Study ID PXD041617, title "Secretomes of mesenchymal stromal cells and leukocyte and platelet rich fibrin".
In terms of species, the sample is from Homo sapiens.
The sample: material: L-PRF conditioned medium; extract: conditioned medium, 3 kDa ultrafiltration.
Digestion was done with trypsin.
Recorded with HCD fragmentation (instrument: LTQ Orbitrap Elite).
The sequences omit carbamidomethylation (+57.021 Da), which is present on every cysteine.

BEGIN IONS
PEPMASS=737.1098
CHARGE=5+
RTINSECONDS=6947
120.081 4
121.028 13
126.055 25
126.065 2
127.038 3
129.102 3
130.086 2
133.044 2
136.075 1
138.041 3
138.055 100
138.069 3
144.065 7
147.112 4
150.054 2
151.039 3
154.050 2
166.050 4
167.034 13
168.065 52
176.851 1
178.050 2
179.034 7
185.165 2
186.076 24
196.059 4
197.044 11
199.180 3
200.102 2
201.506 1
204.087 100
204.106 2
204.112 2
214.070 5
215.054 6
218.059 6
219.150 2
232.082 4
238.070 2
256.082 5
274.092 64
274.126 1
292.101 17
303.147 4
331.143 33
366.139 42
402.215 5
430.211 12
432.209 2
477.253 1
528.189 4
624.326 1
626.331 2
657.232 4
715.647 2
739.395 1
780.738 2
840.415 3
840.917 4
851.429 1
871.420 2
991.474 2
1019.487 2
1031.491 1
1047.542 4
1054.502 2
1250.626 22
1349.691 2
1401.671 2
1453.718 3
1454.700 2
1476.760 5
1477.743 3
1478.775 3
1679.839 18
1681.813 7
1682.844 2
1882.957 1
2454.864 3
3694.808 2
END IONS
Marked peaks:
y1+	147.11
y7+	851.43
y9+	1047.54
b2+	218.06
b3+	331.14
b4+	430.21
b6+	626.33
y1-H2O+	129.10
y1-NH3+	130.09
a1+	133.04
a3+	303.15
a4+	402.22
oxonium HexNAc fragment	138.06
oxonium HexNAc fragment	144.07
oxonium HexNAc-2H2O	168.07
oxonium HexNAc-H2O	186.08
oxonium HexNAc	204.09
oxonium NeuAc-H2O	274.09
oxonium NeuAc	292.10
oxonium HexHexNAc	366.14
oxonium Hex2HexNAc	528.19
oxonium HexHexNAcNeuAc	657.23
Y1++	840.42
Y0+	1476.76
Y1+	1679.84
imm(Y)	136.08
Y1++ 13C	840.92
Top candidate: CGLVPVLAENYN[+2204.7724]K
Confidence: high, 90%
PTMs: an N-glycan of composition HexNAc4Hex5NeuAc2 on N12
Formula: C149H241N23O81S
Calculated mass: 3680.5167 Da
Mass error: -1.1 ppm
Intensity explained: 72%
Cleavages seen: 5 of 12
Order taken from the database: C1-G2, P5-V6, L7-N12